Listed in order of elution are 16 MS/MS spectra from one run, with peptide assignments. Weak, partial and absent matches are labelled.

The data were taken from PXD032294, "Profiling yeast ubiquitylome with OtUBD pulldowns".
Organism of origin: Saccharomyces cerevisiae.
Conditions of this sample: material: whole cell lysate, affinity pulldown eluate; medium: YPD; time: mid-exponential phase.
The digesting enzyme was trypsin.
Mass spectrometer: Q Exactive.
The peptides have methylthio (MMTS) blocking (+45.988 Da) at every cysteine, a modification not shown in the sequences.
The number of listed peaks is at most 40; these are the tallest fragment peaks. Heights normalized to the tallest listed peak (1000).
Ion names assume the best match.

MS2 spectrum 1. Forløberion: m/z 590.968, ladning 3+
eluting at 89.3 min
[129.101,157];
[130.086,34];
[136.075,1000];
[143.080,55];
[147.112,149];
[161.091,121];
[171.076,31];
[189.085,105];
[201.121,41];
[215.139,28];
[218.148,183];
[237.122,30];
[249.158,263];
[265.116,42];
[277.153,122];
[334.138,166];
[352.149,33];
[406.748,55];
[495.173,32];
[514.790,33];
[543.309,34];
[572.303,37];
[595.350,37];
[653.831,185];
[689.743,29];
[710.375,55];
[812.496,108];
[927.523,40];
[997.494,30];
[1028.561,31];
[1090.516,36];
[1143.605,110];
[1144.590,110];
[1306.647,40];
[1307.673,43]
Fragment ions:
| m/z | ion |
|---|---|
| 147.112 | y1 |
| 218.148 | y2 |
| 543.309 | y5 |
| 812.496 | y7 |
| 406.748 | y7^2 |
| 927.523 | y8 |
| 1028.561 | y9 |
| 514.790 | y9^2 |
| 1143.605 | y10 |
| 572.303 | y10^2 |
| 1306.647 | y11 |
| 653.831 | y11^2 |
| 710.375 | y12^2 |
| 189.085 | b2 |
| 352.149 | b3 |
| 129.101 | y1-H2O |
| 130.086 | y1-NH3 |
| 201.121 | y2-NH3 |
| 171.076 | b2-H2O |
| 334.138 | b3-H2O |
| 161.091 | a2 |
| 237.122 | int(TY-CO) |
| 249.158 | int(YL-CO) |
| 265.116 | int(TY) |
| 277.153 | int(YL) |
| 136.075 | Imm-Y |
Proposed peptide: STYLYN[+0.9840]TDLRPVEAK
Certainty: near certain
Elemental formula: C79H123N19O27 | Calculated mass: 1769.8836 Da | Backbone bonds with an ion: 10 of 14 | From protein: Uridine permease (FUI1, P38196) | Protein's organism: Saccharomyces cerevisiae | Measured neutral mass: 1769.882 Da

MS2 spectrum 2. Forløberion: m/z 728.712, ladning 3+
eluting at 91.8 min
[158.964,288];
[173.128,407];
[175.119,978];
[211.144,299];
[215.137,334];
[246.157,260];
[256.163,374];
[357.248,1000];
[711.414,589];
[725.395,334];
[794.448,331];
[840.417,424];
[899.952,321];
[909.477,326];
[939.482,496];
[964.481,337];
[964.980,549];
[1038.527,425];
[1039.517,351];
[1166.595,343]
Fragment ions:
| m/z | ion |
|---|---|
| 175.119 | y1 |
| 794.448 | y6 |
| 909.477 | y7 |
| 1038.527 | y8 |
| 1166.595 | y9 |
| 899.952 | y14^2 |
| 964.481 | y15^2 |
| 256.163 | b3 |
| 964.980 | y15^2 isotope |
Proposed peptide: AAIENYNQLKEDYNTLKR via the M+1 peak
Certainty: very likely
Elemental formula: C95H151N27O32 | Calculated mass: 2182.1018 Da | Backbone bonds with an ion: 7 of 17 | From protein: Rab guanine nucleotide exchange factor SEC2 (SEC2, P17065) | Protein's organism: Saccharomyces cerevisiae | Measured neutral mass: 2183.114 Da (M+1 peak)

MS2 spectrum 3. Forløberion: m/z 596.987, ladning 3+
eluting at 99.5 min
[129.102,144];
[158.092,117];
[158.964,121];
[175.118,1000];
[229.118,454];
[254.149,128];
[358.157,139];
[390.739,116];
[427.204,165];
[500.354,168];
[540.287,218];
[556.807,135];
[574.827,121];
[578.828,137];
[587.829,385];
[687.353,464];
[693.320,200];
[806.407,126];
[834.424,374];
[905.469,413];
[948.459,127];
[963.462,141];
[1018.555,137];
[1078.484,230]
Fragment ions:
| m/z | ion |
|---|---|
| 175.118 | y1 |
| 427.204 | y3 |
| 540.287 | y4 |
| 687.353 | y5 |
| 834.424 | y6 |
| 963.462 | y7 |
| 1078.484 | y8 |
| 158.092 | y1-NH3 |
| 229.118 | int(LD) |
| 358.157 | int(LDE) |
Proposed peptide: IKEPKLDEFFLHDR via the M+2 peak
Certainty: near certain
Elemental formula: C83H127N21O23 | Calculated mass: 1785.9414 Da | Backbone bonds with an ion: 7 of 13 | From protein: Cytosolic neutral trehalase (NTH1, P32356) | Protein's organism: Saccharomyces cerevisiae | Measured neutral mass: 1787.939 Da (M+2 peak)

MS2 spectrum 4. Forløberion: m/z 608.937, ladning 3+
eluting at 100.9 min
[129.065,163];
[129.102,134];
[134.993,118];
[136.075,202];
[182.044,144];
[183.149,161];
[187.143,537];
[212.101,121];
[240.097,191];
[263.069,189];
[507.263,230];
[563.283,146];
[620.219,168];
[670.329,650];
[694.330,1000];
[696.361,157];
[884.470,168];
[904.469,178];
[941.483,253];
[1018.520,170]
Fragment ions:
| m/z | ion |
|---|---|
| 563.283 | y4 |
| 694.330 | y5 |
| 904.469 | y7 |
| 1018.520 | y8 |
| 263.069 | b2 |
| 620.219 | b5 |
| 212.101 | int(NP) |
| 136.075 | Imm-Y |
Proposed peptide: DM[+15.9949]IDEEGNPIMQYPR via the M+1 peak
Certainty: very likely
Elemental formula: C76H118N20O28S2 | Calculated mass: 1822.7866 Da | Backbone bonds with an ion: 6 of 14 | From protein: Phospholipid-transporting ATPase DNF1 (DNF1, P32660) | Protein's organism: Saccharomyces cerevisiae | Measured neutral mass: 1823.789 Da (M+1 peak)

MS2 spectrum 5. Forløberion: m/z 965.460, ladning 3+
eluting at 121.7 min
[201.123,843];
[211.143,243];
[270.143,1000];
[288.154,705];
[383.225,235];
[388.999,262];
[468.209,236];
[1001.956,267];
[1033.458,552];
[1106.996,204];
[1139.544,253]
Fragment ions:
| m/z | ion |
|---|---|
| 468.209 | y4 |
| 1033.458 | y20^2 |
| 201.123 | b2 |
| 288.154 | b3 |
| 270.143 | b3-H2O |
| 383.225 | b4-H2O |
| 211.143 | int(PI) |
Proposed peptide: SLSISEPIPIASNSHTMGSLTDDAM[+15.9949]SSK via the M+2 peak
Certainty: long shot
Not ruled out: SLSISEPIPIASNSHTM[+15.9949]GSLTDDAMSSK via the M+2 peak (long shot)
The peaks do not settle the modification site.
Measured neutral mass: 2893.358 Da (M+2 peak)

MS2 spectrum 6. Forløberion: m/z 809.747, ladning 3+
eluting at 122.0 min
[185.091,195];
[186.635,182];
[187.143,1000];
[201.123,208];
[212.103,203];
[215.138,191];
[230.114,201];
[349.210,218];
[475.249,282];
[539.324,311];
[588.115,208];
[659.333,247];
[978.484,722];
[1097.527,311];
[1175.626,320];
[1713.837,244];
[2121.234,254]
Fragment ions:
| m/z | ion |
|---|---|
| 349.210 | y3 |
| 659.333 | y5 |
| 1097.527 | y8 |
| 1713.837 | y13 |
Proposed peptide: KVEDIKPEDKFFYQYFTTK via the M+1 peak
Certainty: toss-up
Measured neutral mass: 2426.219 Da (M+1 peak)

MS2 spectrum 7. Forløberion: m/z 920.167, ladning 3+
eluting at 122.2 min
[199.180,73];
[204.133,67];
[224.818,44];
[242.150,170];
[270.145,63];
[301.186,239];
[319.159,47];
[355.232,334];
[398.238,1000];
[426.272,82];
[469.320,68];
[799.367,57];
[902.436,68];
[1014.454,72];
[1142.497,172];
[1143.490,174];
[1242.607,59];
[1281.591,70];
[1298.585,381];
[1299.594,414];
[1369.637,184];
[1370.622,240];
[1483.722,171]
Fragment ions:
| m/z | ion |
|---|---|
| 204.133 | y2 |
| 301.186 | y3 |
| 398.238 | y4 |
| 242.150 | b5^2 |
Proposed peptide: KPGTVGQPQGVTVVILDDNDNVLPPGK via the M+1 peak
Certainty: toss-up
Measured neutral mass: 2757.479 Da (M+1 peak)

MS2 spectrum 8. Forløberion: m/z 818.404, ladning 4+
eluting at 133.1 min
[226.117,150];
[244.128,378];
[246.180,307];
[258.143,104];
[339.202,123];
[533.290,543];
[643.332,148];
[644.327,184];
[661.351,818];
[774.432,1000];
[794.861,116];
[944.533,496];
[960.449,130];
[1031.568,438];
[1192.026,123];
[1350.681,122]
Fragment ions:
| m/z | ion |
|---|---|
| 246.180 | y2 |
| 533.290 | y5 |
| 661.351 | y6 |
| 774.432 | y7 |
| 944.533 | y9 |
| 1031.568 | y10 |
| 1350.681 | y13 |
| 244.128 | b3 |
| 794.861 | b14^2 |
| 960.449 | b17^2 |
| 1192.026 | b22^2 |
| 258.143 | y5-H2O^2 |
| 643.332 | y6-H2O |
| 644.327 | y6-NH3 |
| 226.117 | b3-H2O |
| 339.202 | b4-H2O |
Proposed peptide: AATLYCLSHGHKPYAIM[+15.9949]N[+0.9840]GFSGLIQTGEVK via the M+1 peak
Certainty: very likely
Elemental formula: C145H225N37O43S3 | Calculated mass: 3268.5719 Da | Backbone bonds with an ion: 10 of 29 | From protein: ATP-dependent 6-phosphofructokinase subunit alpha (PFK1, P16861) | Protein's organism: Saccharomyces cerevisiae | Measured neutral mass: 3269.587 Da (M+1 peak)

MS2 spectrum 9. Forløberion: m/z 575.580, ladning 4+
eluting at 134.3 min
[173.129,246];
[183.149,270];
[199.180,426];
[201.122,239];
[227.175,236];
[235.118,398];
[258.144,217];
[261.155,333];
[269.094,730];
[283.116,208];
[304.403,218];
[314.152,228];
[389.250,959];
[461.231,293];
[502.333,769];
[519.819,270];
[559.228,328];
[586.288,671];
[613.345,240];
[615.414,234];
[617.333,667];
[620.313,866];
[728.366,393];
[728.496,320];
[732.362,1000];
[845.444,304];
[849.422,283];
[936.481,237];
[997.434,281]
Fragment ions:
| m/z | ion |
|---|---|
| 389.250 | y2 |
| 502.333 | y3 |
| 615.414 | y4 |
| 728.496 | y5 |
| 235.118 | b2 |
| 620.313 | b7 |
| 258.144 | int(TVG) |
Proposed peptide: HPLTGGGMTVGLHDVVLLIK[+114.0429]K
Certainty: long shot
Measured neutral mass: 2298.291 Da

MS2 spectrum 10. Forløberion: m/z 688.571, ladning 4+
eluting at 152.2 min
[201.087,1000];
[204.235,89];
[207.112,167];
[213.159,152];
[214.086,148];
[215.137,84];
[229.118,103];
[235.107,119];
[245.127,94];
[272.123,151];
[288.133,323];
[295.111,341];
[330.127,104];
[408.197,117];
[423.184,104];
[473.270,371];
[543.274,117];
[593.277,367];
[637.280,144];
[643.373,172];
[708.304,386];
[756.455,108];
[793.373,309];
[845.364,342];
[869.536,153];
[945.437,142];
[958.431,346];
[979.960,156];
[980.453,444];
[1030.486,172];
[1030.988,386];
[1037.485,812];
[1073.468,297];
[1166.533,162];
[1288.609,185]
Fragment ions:
| m/z | ion |
|---|---|
| 593.277 | y4 |
| 708.304 | y5 |
| 845.364 | y6 |
| 423.184 | y6^2 |
| 1073.468 | y8 |
| 1288.609 | y10 |
| 979.960 | y16^2 |
| 1030.486 | y17^2 |
| 201.087 | b2 |
| 272.123 | b3 |
| 945.437 | b17-NH3^2 |
| 1166.533 | b20-NH3^2 |
| 207.112 | int(SF-CO) |
| 229.118 | int(ID) |
| 235.107 | int(SF) |
| 288.133 | int(WT) |
| 330.127 | int(AEE) |
| 1030.988 | y17^2 isotope |
Proposed peptide: AEASFWTAEEIDLSKDIHDW[+3.9949]NNR
Certainty: long shot
Measured neutral mass: 2750.255 Da

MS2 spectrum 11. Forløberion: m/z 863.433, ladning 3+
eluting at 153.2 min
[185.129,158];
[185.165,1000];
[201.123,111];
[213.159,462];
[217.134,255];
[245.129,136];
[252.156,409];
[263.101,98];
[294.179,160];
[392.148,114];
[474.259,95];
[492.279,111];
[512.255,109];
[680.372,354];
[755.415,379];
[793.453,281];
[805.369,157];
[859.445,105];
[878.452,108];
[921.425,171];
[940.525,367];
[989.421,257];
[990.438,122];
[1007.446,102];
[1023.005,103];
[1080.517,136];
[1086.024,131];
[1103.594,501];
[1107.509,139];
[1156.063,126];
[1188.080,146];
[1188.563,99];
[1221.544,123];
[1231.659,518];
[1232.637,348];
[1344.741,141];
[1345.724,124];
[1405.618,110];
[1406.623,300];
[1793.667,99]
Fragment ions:
| m/z | ion |
|---|---|
| 680.372 | y5 |
| 793.453 | y6 |
| 940.525 | y7 |
| 1103.594 | y8 |
| 1231.659 | y9 |
| 1344.741 | y10 |
| 1188.080 | y19^2 |
| 213.159 | b2 |
| 185.165 | a2 |
| 201.123 | int(IS) |
Proposed peptide: VISTQM[+15.9949]LSDDHIQYFIYQTLR via the M+1 peak
Certainty: very likely
Elemental formula: C116H179N29O36S | Calculated mass: 2586.2788 Da | Backbone bonds with an ion: 7 of 20 | From protein: Mitogen-activated protein kinase FUS3 (FUS3, P16892) | Protein's organism: Saccharomyces cerevisiae | Measured neutral mass: 2587.277 Da (M+1 peak)

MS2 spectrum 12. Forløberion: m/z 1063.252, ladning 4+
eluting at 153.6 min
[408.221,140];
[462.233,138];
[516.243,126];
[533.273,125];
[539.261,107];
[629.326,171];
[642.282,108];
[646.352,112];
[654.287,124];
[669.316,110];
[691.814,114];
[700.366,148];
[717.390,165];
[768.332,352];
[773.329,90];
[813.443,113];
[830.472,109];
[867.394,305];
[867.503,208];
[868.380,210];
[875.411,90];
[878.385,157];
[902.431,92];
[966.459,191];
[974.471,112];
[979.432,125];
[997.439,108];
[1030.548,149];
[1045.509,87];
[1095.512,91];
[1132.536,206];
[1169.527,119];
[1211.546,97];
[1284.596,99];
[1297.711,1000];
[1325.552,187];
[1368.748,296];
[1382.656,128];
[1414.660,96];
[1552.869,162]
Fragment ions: no assignments
Proposed peptide: unknown
Measured neutral mass: 4248.979 Da

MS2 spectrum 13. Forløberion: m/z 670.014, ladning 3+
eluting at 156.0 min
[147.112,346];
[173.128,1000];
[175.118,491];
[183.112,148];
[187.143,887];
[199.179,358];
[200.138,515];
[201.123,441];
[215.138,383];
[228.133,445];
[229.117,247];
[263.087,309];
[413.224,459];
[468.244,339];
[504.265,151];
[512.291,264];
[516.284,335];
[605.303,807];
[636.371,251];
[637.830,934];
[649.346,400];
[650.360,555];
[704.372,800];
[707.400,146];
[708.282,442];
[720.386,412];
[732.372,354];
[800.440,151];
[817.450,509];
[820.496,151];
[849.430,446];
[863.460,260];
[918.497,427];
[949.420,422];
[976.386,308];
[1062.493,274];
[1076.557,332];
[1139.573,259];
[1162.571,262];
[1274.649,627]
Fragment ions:
| m/z | ion |
|---|---|
| 147.112 | y1 |
| 468.244 | y4 |
| 605.303 | y5 |
| 704.372 | y6 |
| 817.450 | y7 |
| 918.497 | y8 |
| 1162.571 | y10 |
| 504.265 | b4 |
| 732.372 | b6 |
| 800.440 | y7-NH3 |
Proposed peptide: KCLILDLDETLVHSSFK via the M+1 peak
Certainty: near certain
Elemental formula: C89H147N21O27S2 | Calculated mass: 2006.0217 Da | Backbone bonds with an ion: 9 of 16 | Measured neutral mass: 2007.020 Da (M+1 peak)

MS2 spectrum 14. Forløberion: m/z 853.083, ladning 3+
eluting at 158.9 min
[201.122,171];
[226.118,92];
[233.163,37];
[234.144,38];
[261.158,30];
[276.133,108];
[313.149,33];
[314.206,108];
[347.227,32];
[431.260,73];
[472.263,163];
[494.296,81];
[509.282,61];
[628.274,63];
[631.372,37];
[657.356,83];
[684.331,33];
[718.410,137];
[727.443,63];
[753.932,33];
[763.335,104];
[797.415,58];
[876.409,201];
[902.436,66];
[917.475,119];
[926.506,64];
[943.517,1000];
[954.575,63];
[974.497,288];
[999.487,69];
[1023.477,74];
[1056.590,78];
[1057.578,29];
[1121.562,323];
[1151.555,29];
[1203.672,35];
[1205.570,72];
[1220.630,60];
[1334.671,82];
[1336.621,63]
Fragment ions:
| m/z | ion |
|---|---|
| 234.144 | y2 |
| 347.227 | y3 |
| 494.296 | y4 |
| 657.356 | y5 |
| 917.475 | y7 |
| 974.497 | y8 |
| 1121.562 | y9 |
| 1220.630 | y10 |
| 1334.671 | y11 |
| 876.409 | b8 |
| 1023.477 | b9 |
| 1336.621 | b12 |
| 1205.570 | b21^2 |
| 313.149 | b3-H2O |
Proposed peptide: SKDDM[+15.9949]GLIFQANVFGPYYFISK via the M+1 peak
Certainty: likely
Not ruled out: SKDDM[+15.9949]GLIFQ[+0.9840]ANVFGPYYFISK (long shot)
The extra dalton could be deamidation or an isotope peak.
From protein: 3-keto-steroid reductase ERG27 (ERG27, Q12452) | Protein's organism: Saccharomyces cerevisiae | Measured neutral mass: 2556.227 Da (M+1 peak)

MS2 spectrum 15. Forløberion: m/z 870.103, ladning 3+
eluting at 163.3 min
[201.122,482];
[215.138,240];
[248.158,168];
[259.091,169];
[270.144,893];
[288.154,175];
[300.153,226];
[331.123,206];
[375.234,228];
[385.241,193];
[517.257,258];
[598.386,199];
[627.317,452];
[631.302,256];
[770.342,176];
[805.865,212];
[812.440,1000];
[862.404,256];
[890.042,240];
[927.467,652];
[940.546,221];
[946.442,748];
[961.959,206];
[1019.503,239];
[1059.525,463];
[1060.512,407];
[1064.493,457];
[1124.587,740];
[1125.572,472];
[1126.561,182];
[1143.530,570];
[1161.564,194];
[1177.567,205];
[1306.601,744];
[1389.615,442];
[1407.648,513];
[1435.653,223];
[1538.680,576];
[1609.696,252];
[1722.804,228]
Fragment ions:
| m/z | ion |
|---|---|
| 375.234 | y3 |
| 627.317 | y5 |
| 812.440 | y7 |
| 927.467 | y8 |
| 1143.530 | y10 |
| 1306.601 | y11 |
| 1407.648 | y12 |
| 1538.680 | y13 |
| 1609.696 | y14 |
| 1722.804 | y15 |
| 961.959 | y17^2 |
| 1125.572 | y20^2 |
| 288.154 | b3 |
| 1389.615 | y12-H2O |
| 1059.525 | y19-NH3^2 |
| 270.144 | b3-H2O |
| 201.122 | int(SL) |
| 300.153 | int(LAD) |
| 385.241 | int(SILA) |
Proposed peptide: SSLADVLSILAMTYSEN[+0.9840]GKHDSLR
Certainty: very likely
Elemental formula: C111H182N30O40S | Calculated mass: 2607.2850 Da | Backbone bonds with an ion: 13 of 23 | From protein: 26S proteasome regulatory subunit RPN1 (RPN1, P38764) | Protein's organism: Saccharomyces cerevisiae | Measured neutral mass: 2607.287 Da

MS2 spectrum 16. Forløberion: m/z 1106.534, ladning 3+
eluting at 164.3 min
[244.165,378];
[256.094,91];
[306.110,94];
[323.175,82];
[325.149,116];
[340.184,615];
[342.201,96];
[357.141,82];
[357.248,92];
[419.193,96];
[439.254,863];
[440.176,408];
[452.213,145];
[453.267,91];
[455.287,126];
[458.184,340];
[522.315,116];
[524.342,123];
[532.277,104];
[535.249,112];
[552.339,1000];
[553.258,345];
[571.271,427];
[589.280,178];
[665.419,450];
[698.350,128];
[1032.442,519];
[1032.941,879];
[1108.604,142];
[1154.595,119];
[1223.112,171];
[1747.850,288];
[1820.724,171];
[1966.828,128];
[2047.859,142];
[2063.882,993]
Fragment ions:
| m/z | ion |
|---|---|
| 244.165 | y2 |
| 357.248 | y3 |
| 1966.828 | y16 |
| 2063.882 | y17 |
| 1032.442 | y17^2 |
| 589.280 | b6 |
| 256.094 | b3-H2O |
| 357.141 | b4-H2O |
| 458.184 | b5-H2O |
| 571.271 | b6-H2O |
| 340.184 | int(PIE) |
| 342.201 | int(IEV) |
| 439.254 | int(PIEV) |
| 453.267 | int(LPIE) |
| 455.287 | int(IEVI) |
| 552.339 | int(PIEVI) |
| 665.419 | int(PIEVII) |
| 1032.941 | y17^2 isotope |
Proposed peptide: DTGTTLPIEVIIPPQDEGEDDFCKNWLPK via the M+1 peak
Certainty: toss-up
Measured neutral mass: 3316.580 Da (M+1 peak)